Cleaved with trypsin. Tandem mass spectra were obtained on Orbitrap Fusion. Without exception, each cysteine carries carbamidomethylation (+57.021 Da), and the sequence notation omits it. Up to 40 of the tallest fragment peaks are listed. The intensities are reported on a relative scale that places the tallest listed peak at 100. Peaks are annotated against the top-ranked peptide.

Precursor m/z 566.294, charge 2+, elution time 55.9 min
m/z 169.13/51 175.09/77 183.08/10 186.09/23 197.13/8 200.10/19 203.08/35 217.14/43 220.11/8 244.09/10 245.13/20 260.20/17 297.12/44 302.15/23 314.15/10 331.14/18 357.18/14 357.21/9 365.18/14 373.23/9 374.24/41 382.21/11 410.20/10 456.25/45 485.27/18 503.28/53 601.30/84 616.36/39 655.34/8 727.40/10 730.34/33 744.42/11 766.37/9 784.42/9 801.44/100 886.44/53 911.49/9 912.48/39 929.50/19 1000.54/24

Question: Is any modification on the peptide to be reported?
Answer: No modification to report.

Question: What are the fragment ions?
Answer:
- 260.20: y2
- 374.24: y3
- 503.28: y4
- 616.36: y5
- 744.42: y6
- 801.44: y7
- 929.50: y8
- 1000.54: y9
- 203.08: b2
- 331.14: b3
- 357.21: y3-17
- 485.27: y4-18
- 727.40: y6-17
- 784.42: y7-17
- 911.49: y8-18
- 912.48: y8-17
- 456.25: y8-18(2+)
- 175.09: a2
- 186.09: QG internal
- 200.10: AQ internal
- 244.09: EN internal
- 314.15: QGQ internal
- 357.18: IEN internal

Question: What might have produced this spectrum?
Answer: MAQGQIENLK
Probability: 99%

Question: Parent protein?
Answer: Methyltransferase domain-containing protein (SPO3754, Q5LM09, Ruegeria pomeroyi), residues 199 to 208.